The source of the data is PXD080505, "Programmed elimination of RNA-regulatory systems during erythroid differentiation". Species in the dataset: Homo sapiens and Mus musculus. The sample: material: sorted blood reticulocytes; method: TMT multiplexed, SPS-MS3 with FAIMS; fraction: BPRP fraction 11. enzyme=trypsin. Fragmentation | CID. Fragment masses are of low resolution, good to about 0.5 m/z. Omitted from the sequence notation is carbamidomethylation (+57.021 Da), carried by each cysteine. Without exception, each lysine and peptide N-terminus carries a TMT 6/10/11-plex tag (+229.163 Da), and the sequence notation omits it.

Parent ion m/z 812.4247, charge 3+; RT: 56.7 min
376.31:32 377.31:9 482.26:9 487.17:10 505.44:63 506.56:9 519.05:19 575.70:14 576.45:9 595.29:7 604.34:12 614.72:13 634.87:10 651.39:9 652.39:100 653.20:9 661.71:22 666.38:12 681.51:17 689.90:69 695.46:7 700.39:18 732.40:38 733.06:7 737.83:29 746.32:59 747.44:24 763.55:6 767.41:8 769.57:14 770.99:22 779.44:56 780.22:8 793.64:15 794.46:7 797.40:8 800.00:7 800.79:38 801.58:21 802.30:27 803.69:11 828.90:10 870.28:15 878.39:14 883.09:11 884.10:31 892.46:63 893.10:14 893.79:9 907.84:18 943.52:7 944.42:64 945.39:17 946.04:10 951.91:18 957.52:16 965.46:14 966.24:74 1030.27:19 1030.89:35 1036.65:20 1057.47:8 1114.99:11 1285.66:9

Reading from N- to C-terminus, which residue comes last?
Lysine (K)

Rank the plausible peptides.
HDIAIQENGNGLEYFEK
Reliability: 99%

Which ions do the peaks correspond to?
ion	m/z
y1+	376.31
y2+	505.44
y3+	652.39
y5+	944.42
y6+	1057.47
y8++	614.72
y9+	1285.66
y10++	700.39
y12++	828.90
b2+	482.26
b3+	595.29
b4+	666.38
b5+	779.44
b7+	1036.65
b7++	519.05
b8++	575.70
b9++	604.34
b10++	661.71
b11++	689.90
b12++	746.32
b14++	892.46
b15++	966.24
b16++	1030.89
y4-H2O+	797.40
y1+ iso1	377.31
y2+ iso1	506.56
y3+ iso1	653.20
y5+ iso1	945.39

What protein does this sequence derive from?
Amidophosphoribosyltransferase (Ppat, Q8CIH9, Mus musculus), residues 483 to 499.

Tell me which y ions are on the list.
y1, y2, y3, y5, y6, y8, y9, y10 and y12.

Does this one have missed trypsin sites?
The peptide contains none.

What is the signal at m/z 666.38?
The ion b4+ accounts for m/z 666.38: the first 4 residues (HDIA), charge 1+.